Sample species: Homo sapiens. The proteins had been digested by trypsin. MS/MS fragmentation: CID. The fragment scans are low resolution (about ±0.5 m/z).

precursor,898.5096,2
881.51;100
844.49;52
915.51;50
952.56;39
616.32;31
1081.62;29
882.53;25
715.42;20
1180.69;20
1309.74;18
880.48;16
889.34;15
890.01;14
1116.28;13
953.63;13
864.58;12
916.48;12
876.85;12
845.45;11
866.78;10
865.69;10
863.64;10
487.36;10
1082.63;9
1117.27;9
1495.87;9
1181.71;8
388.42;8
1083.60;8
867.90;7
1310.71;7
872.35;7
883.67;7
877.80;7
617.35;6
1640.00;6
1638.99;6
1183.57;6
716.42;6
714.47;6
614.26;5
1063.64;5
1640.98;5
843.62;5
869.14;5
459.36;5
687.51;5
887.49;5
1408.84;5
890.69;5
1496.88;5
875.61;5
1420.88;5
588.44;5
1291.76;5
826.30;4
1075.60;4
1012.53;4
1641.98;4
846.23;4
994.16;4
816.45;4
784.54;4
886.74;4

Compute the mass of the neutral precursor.
That works out to 1795.005 Da: (m/z − 1.00728) × 2.

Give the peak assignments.
y7 (784.54), y8 (881.51), y9 (952.56), y10 (1081.62), y11 (1180.69), y12 (1309.74), y13 (1408.84), y14 (1495.87), b2 (388.42), b3 (487.36), b4 (616.32), b5 (715.42), b6 (844.49), b7 (915.51), b8 (1012.53), y8-NH3 (864.58), y10-H2O (1063.64), y12-H2O (1291.76), a3 (459.36), a4 (588.44), a6 (816.45), a7 (887.49), precursor-H2O^2 (889.34), b4+i (617.35), b5+i (716.42), b6+i (845.45), y8+i (882.53), b7+i (916.48), y9+i (953.63), y10+i (1082.63), y11+i (1181.71), y12+i (1310.71), y14+i (1496.88)

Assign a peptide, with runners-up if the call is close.
#1 [+229.1629]-ASVEVEAPPSVVLNR (confident, 99%)

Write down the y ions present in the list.
y7, y8, y9, y10, y11, y12, y13 and y14.

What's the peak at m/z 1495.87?
m/z 1495.87: y14, the last 14 residues (SVEVEAPPSVVLNR), charge 1+.

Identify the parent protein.
StAR-related lipid transfer protein 13 (STARD13, Q9Y3M8), residues 955 to 969.